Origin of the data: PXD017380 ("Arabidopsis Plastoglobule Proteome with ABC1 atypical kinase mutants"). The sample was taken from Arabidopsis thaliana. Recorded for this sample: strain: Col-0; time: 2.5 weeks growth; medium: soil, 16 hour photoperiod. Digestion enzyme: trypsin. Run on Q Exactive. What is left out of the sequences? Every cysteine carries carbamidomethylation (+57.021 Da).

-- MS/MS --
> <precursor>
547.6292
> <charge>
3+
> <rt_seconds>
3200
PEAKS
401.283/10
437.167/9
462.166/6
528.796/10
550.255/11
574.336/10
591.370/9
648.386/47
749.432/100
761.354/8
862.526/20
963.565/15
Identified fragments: 401.283: y3; 591.370: y4; 648.386: y5; 749.432: y6; 862.526: y7; 963.565: y8; 437.167: b4; 550.255: b5; 574.336: y4-NH3; 761.354: b7-H2O
Candidate: SGYELQTLTGW[+3.9949]LLR - 0.85
PTMs: oxidation to kynurenine on W11; Chemical formula: C74H117N19O23; Calculated mass: 1639.8570 Da; Precursor mass error: +5.4 ppm; Share of listed intensity explained: 93%; Bond coverage: 8 of 13; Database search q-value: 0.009; Precursor neutral mass: 1639.866 Da